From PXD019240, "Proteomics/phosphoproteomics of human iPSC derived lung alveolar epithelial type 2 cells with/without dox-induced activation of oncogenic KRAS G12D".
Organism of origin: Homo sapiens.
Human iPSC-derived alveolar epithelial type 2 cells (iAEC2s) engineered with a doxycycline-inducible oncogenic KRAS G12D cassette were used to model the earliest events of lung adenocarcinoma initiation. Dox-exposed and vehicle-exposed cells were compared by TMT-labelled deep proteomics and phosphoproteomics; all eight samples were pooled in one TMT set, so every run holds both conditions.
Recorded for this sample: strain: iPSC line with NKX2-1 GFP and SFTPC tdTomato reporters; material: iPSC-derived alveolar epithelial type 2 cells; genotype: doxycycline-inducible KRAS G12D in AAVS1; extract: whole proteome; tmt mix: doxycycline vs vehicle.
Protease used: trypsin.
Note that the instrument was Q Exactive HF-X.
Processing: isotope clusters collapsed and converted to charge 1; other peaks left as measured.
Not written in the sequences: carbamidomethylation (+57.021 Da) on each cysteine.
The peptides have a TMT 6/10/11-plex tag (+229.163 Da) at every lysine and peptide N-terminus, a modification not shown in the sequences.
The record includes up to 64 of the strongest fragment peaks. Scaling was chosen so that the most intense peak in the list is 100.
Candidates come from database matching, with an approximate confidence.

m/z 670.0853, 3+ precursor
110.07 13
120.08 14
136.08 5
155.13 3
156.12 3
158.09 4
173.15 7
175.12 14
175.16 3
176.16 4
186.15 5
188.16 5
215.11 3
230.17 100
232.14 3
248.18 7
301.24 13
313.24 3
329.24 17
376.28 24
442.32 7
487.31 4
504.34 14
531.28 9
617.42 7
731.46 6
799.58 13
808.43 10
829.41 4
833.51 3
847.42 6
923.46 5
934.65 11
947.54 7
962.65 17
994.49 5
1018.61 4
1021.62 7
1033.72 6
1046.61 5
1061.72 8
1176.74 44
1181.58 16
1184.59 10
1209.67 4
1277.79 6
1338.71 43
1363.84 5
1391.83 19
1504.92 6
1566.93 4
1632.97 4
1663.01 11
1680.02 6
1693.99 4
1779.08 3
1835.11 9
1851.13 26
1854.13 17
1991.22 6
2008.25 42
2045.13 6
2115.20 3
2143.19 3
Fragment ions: 230.17 whole tag | 1176.74 b6 | 2008.25 parent | 376.28 y1 | 1391.83 b8 | 329.24 b1 | 962.65 b4 | 504.34 y2 | 799.58 b3 | 301.24 a1 | 934.65 a4 | 1061.72 b5 | 947.54 y6 | 617.42 y3 | 442.32 b2 | 1504.92 b9 | 1277.79 b7 | 1680.02 y10 | 1033.72 a5 | 731.46 y4 | 1363.84 a8 | 136.08 Y immonium | 1046.61 y7 | 1209.67 y8 | 487.31 y2-17 | 1632.97 b10 | 1566.93 y9
Suggested sequence: VLKYVDTNLQK
Confidence: very high, 99%
Close rivals: n/a
Error: +0.2 ppm; Matched intensity: 57%; Backbone bonds with an ion: 10 of 10; Protein: Mortality factor 4-like protein 1 (MORF4L1, Q9UBU8); Organism: Homo sapiens; Stretches of unproven order: none